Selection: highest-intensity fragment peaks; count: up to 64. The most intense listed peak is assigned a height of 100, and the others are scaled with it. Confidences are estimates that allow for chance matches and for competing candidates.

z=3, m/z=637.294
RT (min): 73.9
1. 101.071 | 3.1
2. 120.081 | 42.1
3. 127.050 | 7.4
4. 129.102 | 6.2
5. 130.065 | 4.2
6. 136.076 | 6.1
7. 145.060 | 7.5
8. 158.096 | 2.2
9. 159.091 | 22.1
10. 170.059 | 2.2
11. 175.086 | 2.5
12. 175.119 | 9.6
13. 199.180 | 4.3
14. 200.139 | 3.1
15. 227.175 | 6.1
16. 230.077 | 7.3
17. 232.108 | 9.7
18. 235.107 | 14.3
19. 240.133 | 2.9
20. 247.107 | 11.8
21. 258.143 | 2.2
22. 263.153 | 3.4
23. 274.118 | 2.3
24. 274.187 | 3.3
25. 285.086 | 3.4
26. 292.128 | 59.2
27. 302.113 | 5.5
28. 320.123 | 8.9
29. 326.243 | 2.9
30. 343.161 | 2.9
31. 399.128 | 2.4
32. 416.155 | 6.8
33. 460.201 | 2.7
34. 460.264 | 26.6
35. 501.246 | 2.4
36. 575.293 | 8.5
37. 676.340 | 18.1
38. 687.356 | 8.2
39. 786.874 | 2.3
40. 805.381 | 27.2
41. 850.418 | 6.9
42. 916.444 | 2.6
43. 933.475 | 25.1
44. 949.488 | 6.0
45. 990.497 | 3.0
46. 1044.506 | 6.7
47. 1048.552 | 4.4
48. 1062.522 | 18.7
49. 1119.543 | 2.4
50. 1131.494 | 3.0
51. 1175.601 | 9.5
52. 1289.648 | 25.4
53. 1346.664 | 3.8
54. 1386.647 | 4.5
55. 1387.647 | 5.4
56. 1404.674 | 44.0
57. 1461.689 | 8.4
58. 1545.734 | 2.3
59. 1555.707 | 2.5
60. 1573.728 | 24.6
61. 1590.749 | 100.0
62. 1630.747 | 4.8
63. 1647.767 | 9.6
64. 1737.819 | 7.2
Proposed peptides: {"(+57.02)-DFWDNLEKETDWVR": 0.60, "D(+57.02)FWDNLEKETDWVR": 0.25, "other": 0.15}
The peaks do not settle the modification site.
Protein: Apolipoprotein A-I (Apoa1, Q00623)
Observed mass: 1908.860 Da
Ions assigned, taking the likeliest candidate: 1590.749 is y12; 292.128 is a2; 1404.674 is y11; 120.081 is immonium F; 805.381 is y6; 460.264 is y3; 1289.648 is y10; 933.475 is y7; 1573.728 is y12-NH3; 159.091 is immonium W; 1062.522 is y8; 676.340 is y5; 175.119 is y1; 1175.601 is y9; 320.123 is b2; 575.293 is y4; 145.060 is a1; 230.077 is internal-DN; 1737.819 is y13; 416.155 is internal-WDN; 1044.506 is y8-H2O; 302.113 is b2-H2O; 1387.647 is y11-NH3; 274.187 is y2; 343.161 is internal-DNL; 240.133 is internal-EK-H2O; 916.444 is y7-NH3; 786.874 is y12-H2O 2+; 258.143 is internal-EK

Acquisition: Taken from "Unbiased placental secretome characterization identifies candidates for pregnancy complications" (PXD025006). This one is from Mus musculus. Digestion enzyme: trypsin. The spectra were recorded on Q Exactive.